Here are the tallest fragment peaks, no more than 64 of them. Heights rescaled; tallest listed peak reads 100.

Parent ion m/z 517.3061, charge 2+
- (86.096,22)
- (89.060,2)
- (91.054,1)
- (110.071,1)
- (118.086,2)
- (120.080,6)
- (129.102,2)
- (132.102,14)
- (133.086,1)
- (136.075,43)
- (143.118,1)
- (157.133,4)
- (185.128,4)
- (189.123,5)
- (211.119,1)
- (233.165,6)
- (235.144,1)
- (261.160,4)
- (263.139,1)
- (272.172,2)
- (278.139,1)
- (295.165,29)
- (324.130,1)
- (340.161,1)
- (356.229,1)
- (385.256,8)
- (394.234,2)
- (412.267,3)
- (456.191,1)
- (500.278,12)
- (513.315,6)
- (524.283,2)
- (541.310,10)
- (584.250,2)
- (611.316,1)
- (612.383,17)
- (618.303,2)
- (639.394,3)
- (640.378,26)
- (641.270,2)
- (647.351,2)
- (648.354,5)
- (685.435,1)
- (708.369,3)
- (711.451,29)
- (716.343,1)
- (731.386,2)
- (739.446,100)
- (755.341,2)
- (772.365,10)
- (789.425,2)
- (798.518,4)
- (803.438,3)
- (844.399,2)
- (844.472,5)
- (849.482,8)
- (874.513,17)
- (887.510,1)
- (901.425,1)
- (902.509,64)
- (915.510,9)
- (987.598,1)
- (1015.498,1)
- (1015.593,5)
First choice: ALAREVVYL
Estimated probability: 85%
Close rivals: AIREAVVYL 10%
More than one peptide fits the precursor and some of the fragments.
Modified residues: none; Monoisotopic mass: 1032.5968 Da; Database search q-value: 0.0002; Source protein: Transmembrane protein 177 (TMEM177, Q53S58); Species: Homo sapiens; Observed mass: 1032.598 Da
Labelled peaks for the leading candidate: 86.096 [L/I immonium], 132.102 [y1], 136.075 [Y immonium], 157.133 [a2], 185.128 [b2], 235.144 [int. VY-CO], 263.139 [int. VY], 295.165 [y2], 394.234 [y3], 412.267 [b4], 513.315 [a5], 524.283 [b5-NH3], 541.310 [b5], 612.383 [a6], 640.378 [b6], 711.451 [a7], 739.446 [b7], 849.482 [y7], 874.513 [a8], 902.509 [b8]
Likely also present: SM[Oxidation]LNRILAV/2 at m/z 516.80, with 118.086 [y1], 189.123 [y2], 618.303 [b5], 685.435 [y6], 731.386 [b6], 798.518 [y7], 844.472 [b7], 915.510 [b8]

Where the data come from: Species: Homo sapiens. Conditions of this sample: run type: fraction series; strain: SK-N-MC expressing HLA-A*02:01; material: cells; health: Ewing sarcoma; treatment: untreated; extract: HLA class I peptides (bb7.2 immunoprecipitation); fraction: 4. The peptides were not produced by a protease digestion step. Spectra were acquired on Orbitrap Fusion.